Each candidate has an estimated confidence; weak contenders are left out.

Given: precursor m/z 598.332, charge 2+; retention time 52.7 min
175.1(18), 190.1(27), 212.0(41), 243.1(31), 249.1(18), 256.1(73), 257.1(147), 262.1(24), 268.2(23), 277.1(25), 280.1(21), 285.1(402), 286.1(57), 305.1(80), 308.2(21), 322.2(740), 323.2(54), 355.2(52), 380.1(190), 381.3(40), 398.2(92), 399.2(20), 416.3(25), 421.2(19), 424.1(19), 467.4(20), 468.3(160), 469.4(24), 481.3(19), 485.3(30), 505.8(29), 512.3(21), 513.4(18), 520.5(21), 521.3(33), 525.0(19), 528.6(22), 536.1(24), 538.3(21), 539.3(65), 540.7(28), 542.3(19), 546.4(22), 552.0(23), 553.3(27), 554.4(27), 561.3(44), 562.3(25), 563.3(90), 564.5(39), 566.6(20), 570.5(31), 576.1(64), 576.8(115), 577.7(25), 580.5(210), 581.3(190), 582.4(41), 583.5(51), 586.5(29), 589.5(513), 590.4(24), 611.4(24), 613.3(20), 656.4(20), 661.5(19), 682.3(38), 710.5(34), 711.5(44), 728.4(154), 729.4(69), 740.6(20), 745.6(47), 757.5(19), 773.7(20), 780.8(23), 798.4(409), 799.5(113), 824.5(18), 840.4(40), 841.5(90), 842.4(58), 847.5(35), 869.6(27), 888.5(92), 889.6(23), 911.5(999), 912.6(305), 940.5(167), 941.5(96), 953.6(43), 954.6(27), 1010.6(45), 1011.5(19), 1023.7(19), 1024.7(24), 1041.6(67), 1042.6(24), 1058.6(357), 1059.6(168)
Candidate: HFISQDIVTK[Label:13C(6)15N(2)] (near certain)
Modifications: a heavy SILAC label on K10; Molecular formula: C48[13C]6H86N12[15N]2O16; Calculated mass: 1194.6488 Da; Backbone bonds with an ion: 8 of 9; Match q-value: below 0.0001; Precursor neutral mass: 1194.649 Da; Residues the ladder does not order: T9-K10
Annotated peaks: 256.1 is y2, 355.2 is y3, 468.3 is y4, 711.5 is y6, 798.4 is y7, 911.5 is y8, 1058.6 is y9, 285.1 is b2, 398.2 is b3, 485.3 is b4, 613.3 is b5, 728.4 is b6, 841.5 is b7, 940.5 is b8, 380.1 is b3-H2O, 257.1 is a2, 589.5 is precursor-H2O++, 381.3 is b3-H2O isotope, 399.2 is b3 isotope, 469.4 is y4 isotope, 729.4 is b6 isotope, 799.5 is y7 isotope, 842.4 is b7 isotope, 912.6 is y8 isotope, 941.5 is b8 isotope, 1059.6 is y9 isotope

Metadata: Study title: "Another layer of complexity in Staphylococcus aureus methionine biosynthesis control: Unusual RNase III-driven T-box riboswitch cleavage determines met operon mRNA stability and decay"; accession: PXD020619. Sample origin: Staphylococcus aureus subsp. aureus str. Newman. The protease here was trypsin. Fragment ions were generated by CID. Low-resolution MS/MS; allow 0.5 m/z on fragment masses.